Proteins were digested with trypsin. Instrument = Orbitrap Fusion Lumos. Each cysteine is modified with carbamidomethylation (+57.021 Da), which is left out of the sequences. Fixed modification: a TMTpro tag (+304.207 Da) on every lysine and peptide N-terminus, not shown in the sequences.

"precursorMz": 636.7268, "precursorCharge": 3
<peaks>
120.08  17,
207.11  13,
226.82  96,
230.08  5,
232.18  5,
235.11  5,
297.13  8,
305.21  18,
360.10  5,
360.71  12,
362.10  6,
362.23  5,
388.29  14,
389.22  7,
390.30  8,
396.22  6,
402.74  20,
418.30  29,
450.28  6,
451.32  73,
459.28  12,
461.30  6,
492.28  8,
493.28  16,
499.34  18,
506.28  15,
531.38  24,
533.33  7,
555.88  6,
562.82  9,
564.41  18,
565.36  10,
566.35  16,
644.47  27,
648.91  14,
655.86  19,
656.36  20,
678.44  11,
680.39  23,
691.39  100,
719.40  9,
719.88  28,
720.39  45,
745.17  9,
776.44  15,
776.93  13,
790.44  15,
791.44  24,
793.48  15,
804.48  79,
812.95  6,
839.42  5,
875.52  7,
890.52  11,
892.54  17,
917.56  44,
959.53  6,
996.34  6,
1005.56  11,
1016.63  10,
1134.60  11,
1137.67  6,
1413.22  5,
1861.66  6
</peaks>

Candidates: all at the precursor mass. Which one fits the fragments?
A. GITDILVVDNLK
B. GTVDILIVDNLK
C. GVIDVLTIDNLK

Choose A, GITDILVVDNLK. b and y ions that find a matching peak: 10 for A, 7 for B and 6 for C.

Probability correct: 0.99
Peaks accounted for: 305.21 (tag ion) | 362.23 (b1) | 451.32 (y1) | 564.41 (y2) | 678.44 (y3) | 691.39 (b4) | 776.44 (y4-NH3) | 793.48 (y4) | 804.48 (b5) | 875.52 (y5-NH3) | 892.54 (y5) | 917.56 (b6) | 1016.63 (b7)